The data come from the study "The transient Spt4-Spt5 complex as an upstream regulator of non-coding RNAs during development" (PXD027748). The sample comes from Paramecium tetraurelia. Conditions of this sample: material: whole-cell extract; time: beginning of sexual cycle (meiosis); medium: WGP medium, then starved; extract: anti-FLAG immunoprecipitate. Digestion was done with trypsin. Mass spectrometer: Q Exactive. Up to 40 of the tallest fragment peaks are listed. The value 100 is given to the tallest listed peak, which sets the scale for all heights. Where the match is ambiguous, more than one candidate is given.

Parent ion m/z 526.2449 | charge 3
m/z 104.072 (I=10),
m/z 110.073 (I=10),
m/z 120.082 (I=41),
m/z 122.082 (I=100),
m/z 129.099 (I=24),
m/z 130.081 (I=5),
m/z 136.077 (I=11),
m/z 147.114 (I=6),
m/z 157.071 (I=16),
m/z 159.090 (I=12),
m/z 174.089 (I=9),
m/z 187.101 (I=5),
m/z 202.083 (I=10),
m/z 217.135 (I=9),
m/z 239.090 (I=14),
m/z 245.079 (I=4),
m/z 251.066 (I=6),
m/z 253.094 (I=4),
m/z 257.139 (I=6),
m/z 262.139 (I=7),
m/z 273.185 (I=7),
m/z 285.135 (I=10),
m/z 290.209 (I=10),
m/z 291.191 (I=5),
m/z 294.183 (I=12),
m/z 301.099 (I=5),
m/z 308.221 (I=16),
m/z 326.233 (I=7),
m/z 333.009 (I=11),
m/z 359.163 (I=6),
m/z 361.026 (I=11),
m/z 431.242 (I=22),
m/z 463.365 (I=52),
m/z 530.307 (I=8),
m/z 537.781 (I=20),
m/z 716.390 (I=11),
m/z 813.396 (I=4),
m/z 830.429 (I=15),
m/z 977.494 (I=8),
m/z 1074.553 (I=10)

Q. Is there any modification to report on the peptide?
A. No, none.

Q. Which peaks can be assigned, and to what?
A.
y1 +K	147.11
y2 +F	294.18
y3 +H	431.24
y4 +V	530.31
y5 +W	716.39
y6 +N	830.43
y7 +F	977.49
y8 +P	1074.55
y8^2+	537.78
b2 +NS	202.08
y6-NH3	813.40
a2	174.09
imm H	110.07
imm F	120.08
imm W	159.09

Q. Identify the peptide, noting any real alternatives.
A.
- NSGEDPFNWVHFK | 99%

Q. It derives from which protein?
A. Histidine kinase/HSP90-like ATPase domain-containing protein (GSPATT00038779001, A0CNZ3), residues 332 to 344 (not unique: other genes encoding it, 6).